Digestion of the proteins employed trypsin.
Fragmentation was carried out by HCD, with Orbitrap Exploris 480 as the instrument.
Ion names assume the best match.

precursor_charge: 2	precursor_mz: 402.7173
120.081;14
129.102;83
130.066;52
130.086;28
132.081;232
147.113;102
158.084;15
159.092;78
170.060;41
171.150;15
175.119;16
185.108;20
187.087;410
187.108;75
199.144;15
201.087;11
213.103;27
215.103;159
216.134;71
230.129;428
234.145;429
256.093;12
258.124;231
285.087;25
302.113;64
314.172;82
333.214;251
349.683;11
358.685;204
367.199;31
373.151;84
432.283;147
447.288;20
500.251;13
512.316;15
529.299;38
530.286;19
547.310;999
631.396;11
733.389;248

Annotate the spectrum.
y1 +K at 147.113, y2 +S at 234.145, y3 +V at 333.214, y4 +V at 432.283, y5 +D at 547.310, y6 +W at 733.389, y6(2+) at 367.199, b2 +AW at 258.124, b3 +D at 373.151, y1-H2O at 129.102, y1-NH3 at 130.086, y2-H2O at 216.134, y5-H2O at 529.299, y5-NH3 at 530.286, y6-NH3(2+) at 358.685, a2 at 230.129, int VV-CO at 171.150, int VS at 187.108, int VV at 199.144, int DV at 215.103, int WD at 302.113, int DVV at 314.172, int WDVV at 500.251, W immonium at 159.092

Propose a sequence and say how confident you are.
AWDVVSK
Probability correct: 99%